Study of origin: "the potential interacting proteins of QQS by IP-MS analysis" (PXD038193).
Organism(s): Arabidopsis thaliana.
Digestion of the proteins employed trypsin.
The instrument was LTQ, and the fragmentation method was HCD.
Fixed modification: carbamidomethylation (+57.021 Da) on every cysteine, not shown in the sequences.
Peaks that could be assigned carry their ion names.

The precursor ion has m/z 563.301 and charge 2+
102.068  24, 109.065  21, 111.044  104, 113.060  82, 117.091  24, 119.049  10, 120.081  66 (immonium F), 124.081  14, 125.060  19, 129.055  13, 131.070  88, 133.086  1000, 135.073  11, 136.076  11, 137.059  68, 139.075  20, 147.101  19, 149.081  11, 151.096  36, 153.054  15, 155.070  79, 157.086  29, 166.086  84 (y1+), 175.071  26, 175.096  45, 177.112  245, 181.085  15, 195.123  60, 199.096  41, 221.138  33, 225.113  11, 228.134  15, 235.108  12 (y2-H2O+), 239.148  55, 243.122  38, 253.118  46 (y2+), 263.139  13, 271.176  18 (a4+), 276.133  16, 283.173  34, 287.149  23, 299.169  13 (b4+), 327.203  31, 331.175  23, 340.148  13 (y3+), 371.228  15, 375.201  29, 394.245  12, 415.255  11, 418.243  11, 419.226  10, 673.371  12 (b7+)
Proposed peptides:
1. AGGLFQVISSF	0.85
Modified residues: none; Elemental formula: C53H80N12O15; Theoretical neutral mass: 1124.5866 Da; Backbone bonds with an ion: 5 of 10; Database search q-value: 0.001; Order not fixed by the main ion series: A1-L4, F5-V7